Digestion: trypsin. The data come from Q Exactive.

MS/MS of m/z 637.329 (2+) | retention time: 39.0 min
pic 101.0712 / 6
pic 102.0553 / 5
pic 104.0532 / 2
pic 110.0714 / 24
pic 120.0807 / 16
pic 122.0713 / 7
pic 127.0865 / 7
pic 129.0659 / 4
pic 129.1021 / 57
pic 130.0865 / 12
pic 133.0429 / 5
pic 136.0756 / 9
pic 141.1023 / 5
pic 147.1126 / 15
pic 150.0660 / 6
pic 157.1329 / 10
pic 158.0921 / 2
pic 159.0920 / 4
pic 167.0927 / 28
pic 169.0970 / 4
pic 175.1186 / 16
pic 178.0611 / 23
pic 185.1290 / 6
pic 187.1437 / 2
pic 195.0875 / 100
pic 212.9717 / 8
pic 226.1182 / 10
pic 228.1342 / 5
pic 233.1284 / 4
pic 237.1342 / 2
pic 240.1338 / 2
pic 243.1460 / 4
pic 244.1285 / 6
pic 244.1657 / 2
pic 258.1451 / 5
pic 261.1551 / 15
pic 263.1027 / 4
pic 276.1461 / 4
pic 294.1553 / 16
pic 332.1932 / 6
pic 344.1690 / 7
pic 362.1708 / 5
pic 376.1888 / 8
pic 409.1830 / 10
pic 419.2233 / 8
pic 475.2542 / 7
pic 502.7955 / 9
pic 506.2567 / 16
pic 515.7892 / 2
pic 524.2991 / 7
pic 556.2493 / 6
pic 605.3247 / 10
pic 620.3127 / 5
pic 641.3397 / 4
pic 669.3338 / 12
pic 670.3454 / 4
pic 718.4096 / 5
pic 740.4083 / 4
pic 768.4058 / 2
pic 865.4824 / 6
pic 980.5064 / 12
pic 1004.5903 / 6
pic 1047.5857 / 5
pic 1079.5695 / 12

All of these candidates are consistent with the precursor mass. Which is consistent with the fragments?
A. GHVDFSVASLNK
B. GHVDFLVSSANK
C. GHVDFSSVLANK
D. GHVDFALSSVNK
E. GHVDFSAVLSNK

B
Compare the matched b and y ions: 10 for A, 16 for B, 11 for C, 10 for D and 10 for E.

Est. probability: 99%
Peak assignments:
imm. H: 110.0714
imm. F: 120.0807
y1-H2O: 129.1021
y1-NH3: 130.0865
y1: 147.1126
a2: 167.0927
b2: 195.0875
HV internal: 237.1342
y2-H2O: 243.1460
y2-NH3: 244.1285
y2: 261.1551
DF internal: 263.1027
b3-H2O: 276.1461
b3: 294.1553
y3: 332.1932
VDF internal: 362.1708
DFL internal: 376.1888
b4: 409.1830
y4: 419.2233
VDFL internal: 475.2542
y5: 506.2567
b5: 556.2493
y6: 605.3247
a6: 641.3397
b6: 669.3338
y7: 718.4096
a7: 740.4083
b7: 768.4058
y8: 865.4824
y9: 980.5064
y10: 1079.5695